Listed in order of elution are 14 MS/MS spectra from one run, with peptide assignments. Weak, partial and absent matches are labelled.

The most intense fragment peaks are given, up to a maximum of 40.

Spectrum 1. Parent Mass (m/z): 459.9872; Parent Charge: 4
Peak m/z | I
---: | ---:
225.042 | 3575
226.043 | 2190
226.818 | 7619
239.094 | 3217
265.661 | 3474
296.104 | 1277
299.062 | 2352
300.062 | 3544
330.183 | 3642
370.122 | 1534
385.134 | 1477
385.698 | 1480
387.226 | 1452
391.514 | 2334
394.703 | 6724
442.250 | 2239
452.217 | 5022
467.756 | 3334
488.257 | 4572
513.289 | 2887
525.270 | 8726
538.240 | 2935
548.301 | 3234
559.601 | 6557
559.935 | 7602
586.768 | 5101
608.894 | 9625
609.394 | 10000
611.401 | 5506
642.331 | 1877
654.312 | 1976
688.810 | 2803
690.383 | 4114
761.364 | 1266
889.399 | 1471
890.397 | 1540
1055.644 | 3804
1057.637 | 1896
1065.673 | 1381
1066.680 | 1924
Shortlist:
#1 [+304.2071]-RGFPGDDEEAQRR - good
Precursor mass error: -0.1 ppm; Cleavages seen: 7 of 12
Peak annotations: 265.66 y4 2+ | 330.18 y5 2+ | 385.13 internal PGDD | 385.70 y6-H2O 2+ | 391.51 y10 3+ | 394.70 y6 2+ | 442.25 y3-NH3 | 452.22 y7 2+ | 467.76 b6 2+ | 513.29 y4-NH3 | 525.27 b7 2+ | 538.24 y9 2+ | 586.77 y10 2+ | 642.33 y5-NH3 | 654.31 b9 2+ | 688.81 y12 2+

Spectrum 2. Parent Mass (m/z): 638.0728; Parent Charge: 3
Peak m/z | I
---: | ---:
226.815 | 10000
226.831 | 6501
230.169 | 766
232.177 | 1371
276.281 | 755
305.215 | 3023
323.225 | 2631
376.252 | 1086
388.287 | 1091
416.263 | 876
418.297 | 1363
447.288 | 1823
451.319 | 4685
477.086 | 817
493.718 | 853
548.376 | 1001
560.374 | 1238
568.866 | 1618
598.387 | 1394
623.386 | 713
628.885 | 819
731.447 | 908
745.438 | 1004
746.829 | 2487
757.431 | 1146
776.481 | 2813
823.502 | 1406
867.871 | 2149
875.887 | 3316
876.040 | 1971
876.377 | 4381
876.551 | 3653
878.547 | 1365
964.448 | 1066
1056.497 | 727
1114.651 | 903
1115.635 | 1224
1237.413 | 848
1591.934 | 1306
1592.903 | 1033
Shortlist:
#1 [+304.2071]-AALSGK[+304.2071]PLDK[+304.2071] - fair
Peak annotations: 305.22 intact tag | 376.25 b1 | 447.29 b2 | 451.32 y1 | 560.37 b3 | 568.87 b6 2+ | 731.45 b9 2+ | 776.48 y4

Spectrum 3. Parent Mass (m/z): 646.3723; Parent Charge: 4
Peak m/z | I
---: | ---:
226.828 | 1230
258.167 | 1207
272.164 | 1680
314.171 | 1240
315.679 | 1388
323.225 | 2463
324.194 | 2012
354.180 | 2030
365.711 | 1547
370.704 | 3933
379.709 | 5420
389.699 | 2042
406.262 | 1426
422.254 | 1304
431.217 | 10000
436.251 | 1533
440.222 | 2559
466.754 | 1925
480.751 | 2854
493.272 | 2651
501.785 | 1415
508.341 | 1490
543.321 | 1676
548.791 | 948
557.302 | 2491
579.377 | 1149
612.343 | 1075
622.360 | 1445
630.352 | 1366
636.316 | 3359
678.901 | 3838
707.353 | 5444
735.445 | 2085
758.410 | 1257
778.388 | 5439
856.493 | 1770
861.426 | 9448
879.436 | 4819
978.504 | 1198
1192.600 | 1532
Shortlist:
#1 [+42.0106]-M[+15.9949]TLLALGINHK[+304.2071]TAPVSLRER - tentative
Peak annotations: 758.41 b7 | 856.49 y7

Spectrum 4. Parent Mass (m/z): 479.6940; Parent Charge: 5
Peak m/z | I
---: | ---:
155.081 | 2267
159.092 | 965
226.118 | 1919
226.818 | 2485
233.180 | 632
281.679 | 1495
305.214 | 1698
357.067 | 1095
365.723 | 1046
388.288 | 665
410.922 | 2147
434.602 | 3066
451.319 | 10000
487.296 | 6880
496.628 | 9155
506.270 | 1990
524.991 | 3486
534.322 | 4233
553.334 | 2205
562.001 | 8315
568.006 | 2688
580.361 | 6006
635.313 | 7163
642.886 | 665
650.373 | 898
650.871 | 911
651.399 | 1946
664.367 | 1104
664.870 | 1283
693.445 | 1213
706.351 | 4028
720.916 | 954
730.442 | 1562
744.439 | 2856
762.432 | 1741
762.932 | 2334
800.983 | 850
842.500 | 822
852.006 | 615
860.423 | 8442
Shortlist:
#1 [+304.2071]-AK[+304.2071]RHEAWITLEK[+304.2071] - good
Precursor mass error: -1.2 ppm; Cleavages seen: 7 of 11
Peak annotations: 159.09 immonium W | 281.68 y2-H2O 2+ | 305.21 intact tag | 410.92 b5 3+ | 434.60 b6 3+ | 451.32 y1 | 496.63 b7 3+ | 534.32 b8 3+ | 568.01 b9 3+ | 580.36 y2 | 642.89 b6-NH3 2+ | 651.40 b6 2+ | 693.45 y3 | 744.44 b7 2+ | 800.98 b8 2+ | 842.50 b9-H2O 2+

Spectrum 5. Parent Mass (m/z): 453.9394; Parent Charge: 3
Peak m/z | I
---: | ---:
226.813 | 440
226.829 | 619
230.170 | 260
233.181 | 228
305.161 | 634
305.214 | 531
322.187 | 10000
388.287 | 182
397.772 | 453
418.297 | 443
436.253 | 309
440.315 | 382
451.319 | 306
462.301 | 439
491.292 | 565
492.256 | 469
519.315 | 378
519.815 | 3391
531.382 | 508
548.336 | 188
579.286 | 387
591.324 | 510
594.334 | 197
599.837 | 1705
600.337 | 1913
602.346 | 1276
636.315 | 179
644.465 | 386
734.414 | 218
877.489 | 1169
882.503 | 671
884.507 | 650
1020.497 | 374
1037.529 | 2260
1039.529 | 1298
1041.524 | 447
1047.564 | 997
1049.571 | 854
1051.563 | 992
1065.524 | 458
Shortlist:
#1 [+304.2071]-IILHSPYGR - fair
Peak annotations: 305.21 intact tag | 418.30 b1 | 492.26 y4 | 531.38 b2 | 579.29 y5 | 644.47 b3

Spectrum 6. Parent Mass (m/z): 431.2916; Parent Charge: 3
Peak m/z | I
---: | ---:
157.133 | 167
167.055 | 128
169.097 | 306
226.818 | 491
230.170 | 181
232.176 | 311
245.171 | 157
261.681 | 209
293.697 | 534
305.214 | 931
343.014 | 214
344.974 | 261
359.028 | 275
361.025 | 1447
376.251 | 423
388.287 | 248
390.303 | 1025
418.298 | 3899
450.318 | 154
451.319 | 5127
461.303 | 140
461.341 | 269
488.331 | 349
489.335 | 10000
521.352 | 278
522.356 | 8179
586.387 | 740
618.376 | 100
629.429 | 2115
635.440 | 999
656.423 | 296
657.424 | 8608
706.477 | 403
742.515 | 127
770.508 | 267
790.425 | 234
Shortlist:
#1 [+304.2071]-IAPAIAK[+304.2071] - good
Precursor mass error: +0.7 ppm; Cleavages seen: 6 of 6
Peak annotations: 169.10 internal AP | 261.68 y2 2+ | 305.21 intact tag | 390.30 a1 | 418.30 b1 | 451.32 y1 | 461.34 a2 | 489.34 b2 | 522.36 y2 | 586.39 b3 | 629.43 a4 | 635.44 y3 | 657.42 b4 | 706.48 y4 | 742.52 a5 | 770.51 b5

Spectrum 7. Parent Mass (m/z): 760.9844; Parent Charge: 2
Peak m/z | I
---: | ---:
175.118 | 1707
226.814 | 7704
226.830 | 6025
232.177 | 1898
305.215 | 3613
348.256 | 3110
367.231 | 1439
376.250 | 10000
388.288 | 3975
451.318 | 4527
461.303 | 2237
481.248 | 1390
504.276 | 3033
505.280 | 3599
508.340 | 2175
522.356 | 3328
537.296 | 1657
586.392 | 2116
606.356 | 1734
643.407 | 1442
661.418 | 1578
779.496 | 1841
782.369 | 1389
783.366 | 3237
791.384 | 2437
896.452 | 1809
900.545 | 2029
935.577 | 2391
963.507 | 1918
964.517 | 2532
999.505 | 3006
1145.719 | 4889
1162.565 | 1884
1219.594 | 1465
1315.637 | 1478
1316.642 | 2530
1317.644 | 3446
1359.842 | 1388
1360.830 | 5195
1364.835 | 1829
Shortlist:
#1 [+304.2071]-APLGVASVAK[+304.2071] - good
Precursor mass error: -2.7 ppm; Cleavages seen: 7 of 9
Peak annotations: 305.22 intact tag | 348.26 a1 | 367.23 internal PLGV | 376.25 b1 | 451.32 y1 | 522.36 y2 | 586.39 b3 | 643.41 b4 | 779.50 y5 | 900.55 b7 | 935.58 y7 | 1145.72 y9

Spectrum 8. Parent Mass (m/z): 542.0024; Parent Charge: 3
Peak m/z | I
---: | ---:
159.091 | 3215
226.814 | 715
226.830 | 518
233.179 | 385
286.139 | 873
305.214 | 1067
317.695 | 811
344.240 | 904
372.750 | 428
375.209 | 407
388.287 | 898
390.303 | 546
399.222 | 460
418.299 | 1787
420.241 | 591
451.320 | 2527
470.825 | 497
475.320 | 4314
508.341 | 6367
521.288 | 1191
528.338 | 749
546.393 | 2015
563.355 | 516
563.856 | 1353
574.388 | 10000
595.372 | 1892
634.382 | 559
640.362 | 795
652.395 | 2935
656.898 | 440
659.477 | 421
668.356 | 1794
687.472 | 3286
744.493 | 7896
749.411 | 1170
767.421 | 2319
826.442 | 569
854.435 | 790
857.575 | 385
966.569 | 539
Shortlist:
#1 [+304.2071]-LLRGLDSNK[+304.2071] - fair
Peak annotations: 317.70 y3-H2O 2+ | 344.24 b3 2+ | 372.75 b4 2+ | 375.21 y4-H2O 2+ | 390.30 a1 | 451.32 y1 | 634.38 y3-H2O | 659.48 a3 | 687.47 b3 | 744.49 b4 | 857.58 b5

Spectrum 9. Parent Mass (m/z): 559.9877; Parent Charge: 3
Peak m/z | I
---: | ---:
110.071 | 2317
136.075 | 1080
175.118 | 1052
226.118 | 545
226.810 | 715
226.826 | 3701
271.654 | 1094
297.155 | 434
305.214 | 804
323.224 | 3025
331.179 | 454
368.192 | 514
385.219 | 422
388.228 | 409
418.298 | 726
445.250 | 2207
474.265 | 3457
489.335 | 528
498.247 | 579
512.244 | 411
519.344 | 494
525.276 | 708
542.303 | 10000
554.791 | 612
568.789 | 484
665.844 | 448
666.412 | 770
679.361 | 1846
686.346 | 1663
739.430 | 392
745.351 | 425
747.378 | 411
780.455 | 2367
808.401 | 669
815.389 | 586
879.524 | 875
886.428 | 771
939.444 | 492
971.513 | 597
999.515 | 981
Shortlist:
#1 [+304.2071]-ITFNVIPDPTTR - firm
Precursor mass error: -0.6 ppm; Cleavages seen: 8 of 11
Peak annotations: 175.12 y1 | 305.21 intact tag | 418.30 b1 | 474.27 y4 | 519.34 b2 | 666.41 b3 | 686.35 y6 | 780.46 b4 | 879.52 b5

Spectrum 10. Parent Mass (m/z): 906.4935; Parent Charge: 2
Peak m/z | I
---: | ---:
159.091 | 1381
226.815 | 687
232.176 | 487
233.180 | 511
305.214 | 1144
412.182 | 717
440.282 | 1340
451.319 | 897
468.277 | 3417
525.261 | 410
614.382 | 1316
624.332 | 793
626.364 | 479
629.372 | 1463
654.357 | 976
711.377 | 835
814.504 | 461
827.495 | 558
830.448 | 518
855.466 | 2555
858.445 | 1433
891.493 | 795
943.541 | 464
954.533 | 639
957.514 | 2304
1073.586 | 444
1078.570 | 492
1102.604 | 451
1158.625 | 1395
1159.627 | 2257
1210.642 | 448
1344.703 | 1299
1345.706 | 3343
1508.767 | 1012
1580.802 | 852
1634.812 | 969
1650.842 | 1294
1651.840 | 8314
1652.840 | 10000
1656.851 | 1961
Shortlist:
#1 [+304.2071]-YWGFVPEANLVGR - firm
Precursor mass error: +1.8 ppm; Cleavages seen: 6 of 12
Peak annotations: 159.09 immonium W | 305.21 intact tag | 412.18 internal PEAN | 440.28 a1 | 468.28 b1 | 626.36 a2 | 629.37 y6 | 654.36 b2 | 711.38 b3 | 830.45 a4 | 855.47 y8 | 858.45 b4 | 954.53 y9 | 957.51 b5 | 1158.63 y11 | 1344.70 y12
Likely interfering peptide: [+304.2071]-AM[+15.9949]TPVAWWMLHEETVYK[+304.2071]/3 at m/z 906.14, with 451.32 y1 | 614.38 y2 | 624.33 b3 | 814.50 y4 | 891.49 b6 | 943.54 y5

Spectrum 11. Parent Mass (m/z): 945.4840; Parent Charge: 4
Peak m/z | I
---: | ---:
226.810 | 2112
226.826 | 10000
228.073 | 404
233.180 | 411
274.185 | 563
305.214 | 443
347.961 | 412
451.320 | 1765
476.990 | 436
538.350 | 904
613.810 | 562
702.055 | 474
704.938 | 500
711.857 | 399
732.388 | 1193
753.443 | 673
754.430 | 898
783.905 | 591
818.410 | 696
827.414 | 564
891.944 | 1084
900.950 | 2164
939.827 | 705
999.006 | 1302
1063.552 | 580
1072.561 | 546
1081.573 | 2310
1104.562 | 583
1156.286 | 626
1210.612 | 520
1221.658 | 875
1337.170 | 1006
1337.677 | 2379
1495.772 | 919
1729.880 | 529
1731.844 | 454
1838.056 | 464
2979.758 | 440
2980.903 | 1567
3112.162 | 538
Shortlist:
#1 [+304.2071]-LIDYGFHAPTM[+15.9949]SFPVAGTLMVEPTESESK[+304.2071] - good
Precursor mass error: -1.6 ppm; Cleavages seen: 10 of 28
Peak annotations: 305.21 intact tag | 451.32 y1 | 538.35 y2 | 711.86 y10-H2O 2+ | 754.43 y4 | 783.91 b11 2+ | 818.41 b12-H2O 2+ | 827.41 b12 2+ | 891.94 y14 2+ | 900.95 b13 2+ | 999.01 b15 2+ | 1063.55 y17 2+ | 1081.57 y7 | 1104.56 b18-H2O 2+ | 1210.61 y8 | 1221.66 b8

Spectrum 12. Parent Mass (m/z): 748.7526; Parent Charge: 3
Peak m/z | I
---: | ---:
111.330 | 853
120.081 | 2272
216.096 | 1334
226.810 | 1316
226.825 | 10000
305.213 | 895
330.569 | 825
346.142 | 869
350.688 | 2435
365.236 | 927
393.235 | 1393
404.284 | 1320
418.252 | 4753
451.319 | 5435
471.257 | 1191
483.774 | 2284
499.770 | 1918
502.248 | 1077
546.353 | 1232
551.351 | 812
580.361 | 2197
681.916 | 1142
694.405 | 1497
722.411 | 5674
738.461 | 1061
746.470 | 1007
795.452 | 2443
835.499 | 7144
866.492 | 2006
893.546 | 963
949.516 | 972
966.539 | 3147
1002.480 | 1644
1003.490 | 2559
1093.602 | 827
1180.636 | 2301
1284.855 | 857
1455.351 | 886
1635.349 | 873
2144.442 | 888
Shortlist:
#1 [+304.2071]-VFGNLMVDVVATNEK[+304.2071] - firm
Precursor mass error: -5.4 ppm; Cleavages seen: 11 of 14
Peak annotations: 120.08 immonium F | 216.10 internal TN | 305.21 intact tag | 346.14 internal MVD | 404.28 b1 | 451.32 y1 | 551.35 b2 | 580.36 y2 | 694.41 y3 | 722.41 b4 | 795.45 y4 | 835.50 b5 | 866.49 y5 | 949.52 b6-NH3 | 966.54 b6 | 1180.64 b8

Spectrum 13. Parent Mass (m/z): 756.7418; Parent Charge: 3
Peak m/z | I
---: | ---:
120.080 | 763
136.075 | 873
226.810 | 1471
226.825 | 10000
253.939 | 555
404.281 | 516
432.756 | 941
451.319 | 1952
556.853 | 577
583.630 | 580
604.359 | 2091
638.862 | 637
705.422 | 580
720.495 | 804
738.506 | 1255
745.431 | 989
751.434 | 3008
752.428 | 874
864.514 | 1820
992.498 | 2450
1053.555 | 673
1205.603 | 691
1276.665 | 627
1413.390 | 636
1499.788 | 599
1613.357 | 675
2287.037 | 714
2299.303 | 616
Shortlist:
#1 [+304.2071]-IADFLQANVSELQSVSSR - good
Precursor mass error: -2.0 ppm; Cleavages seen: 6 of 17
Peak annotations: 120.08 immonium F | 604.36 b3 | 751.43 b4 | 864.51 b5 | 992.50 y9 | 1205.60 y11 | 1276.67 y12 | 1499.79 y14-H2O

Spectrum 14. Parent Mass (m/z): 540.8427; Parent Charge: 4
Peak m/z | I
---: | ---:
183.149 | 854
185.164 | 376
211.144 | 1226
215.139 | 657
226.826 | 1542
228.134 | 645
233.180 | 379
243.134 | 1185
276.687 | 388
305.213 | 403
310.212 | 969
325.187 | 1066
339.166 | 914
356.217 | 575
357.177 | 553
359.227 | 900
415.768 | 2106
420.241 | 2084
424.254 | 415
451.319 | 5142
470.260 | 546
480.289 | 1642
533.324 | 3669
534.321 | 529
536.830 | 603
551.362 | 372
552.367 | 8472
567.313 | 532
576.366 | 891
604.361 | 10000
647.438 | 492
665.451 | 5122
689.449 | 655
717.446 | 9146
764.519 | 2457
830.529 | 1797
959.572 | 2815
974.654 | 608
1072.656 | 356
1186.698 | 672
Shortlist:
#1 [+304.2071]-DLALIEINPLVITK[+304.2071] - firm
Precursor mass error: -0.4 ppm; Cleavages seen: 12 of 13
Peak annotations: 183.15 internal PL-CO | 211.14 internal PL | 215.14 internal IT | 228.13 internal IN | 243.13 internal IE | 276.69 y2 2+ | 305.21 intact tag | 310.21 internal PLV | 325.19 internal INP | 339.17 internal EIN-H2O | 356.22 internal LIE | 357.18 internal EIN | 420.24 b1 | 424.25 internal NPLV | 451.32 y1 | 470.26 internal IEIN | 533.32 b2 | 552.37 y2 | 576.37 a3 | 604.36 b3 | 647.44 y3-H2O | 665.45 y3 | 689.45 a4 | 717.45 b4 | 764.52 y4 | 830.53 b5 | 959.57 b6 | 974.65 y6 | 1072.66 b7 | 1186.70 b8

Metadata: Protein cleavage by trypsin. Spectrometer: Orbitrap Fusion Lumos.